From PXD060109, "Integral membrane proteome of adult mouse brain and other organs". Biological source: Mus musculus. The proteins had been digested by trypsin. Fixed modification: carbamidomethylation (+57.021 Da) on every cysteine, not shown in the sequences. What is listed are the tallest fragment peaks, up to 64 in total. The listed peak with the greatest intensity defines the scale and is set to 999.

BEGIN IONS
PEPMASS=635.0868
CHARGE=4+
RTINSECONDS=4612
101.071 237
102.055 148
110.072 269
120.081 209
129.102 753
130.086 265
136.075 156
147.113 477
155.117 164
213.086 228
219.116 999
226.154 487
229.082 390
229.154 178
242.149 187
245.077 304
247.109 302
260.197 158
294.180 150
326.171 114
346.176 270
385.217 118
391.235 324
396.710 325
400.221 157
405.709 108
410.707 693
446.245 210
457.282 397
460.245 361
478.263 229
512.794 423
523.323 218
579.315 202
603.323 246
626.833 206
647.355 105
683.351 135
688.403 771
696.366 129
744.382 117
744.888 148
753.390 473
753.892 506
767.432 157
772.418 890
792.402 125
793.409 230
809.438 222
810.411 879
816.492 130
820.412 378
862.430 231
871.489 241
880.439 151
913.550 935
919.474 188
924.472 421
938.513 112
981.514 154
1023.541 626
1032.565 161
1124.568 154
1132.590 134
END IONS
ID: LGFHEVHVLPDINQKPQAEHTK
P(correct): 0.90
Modifications: none
Molecular formula: C114H177N33O33
Calculated monoisotopic mass: 2536.3187 Da
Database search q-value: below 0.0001
Taxon: Mus musculus
Measured neutral mass: 2536.318 Da
Residues the ladder does not order: L1-V6, P10-D11, I12-Q14, P16-E19, H20-T21
Fragment annotation: 219.116 = b4-H2O++; 810.411 = y7; 129.102 = y1-H2O; 410.707 = b7++; 753.892 = y13++ iso1; 147.113 = y1; 753.390 = y13++; 820.412 = b7; 460.245 = b8++; 396.710 = y7-H2O++; 110.072 = Imm-H; 130.086 = y1-NH3; 101.071 = Imm-Q; 120.081 = Imm-F; 919.474 = b8; 1032.565 = b9; 102.055 = Imm-E; 744.888 = y13-NH3++; 683.351 = b6; 696.366 = int. PDINQK; 792.402 = y7-H2O; 385.217 = y3; 744.382 = y13-H2O++; 326.171 = int. LPD; 938.513 = y8; 405.709 = y7++; 647.355 = y11++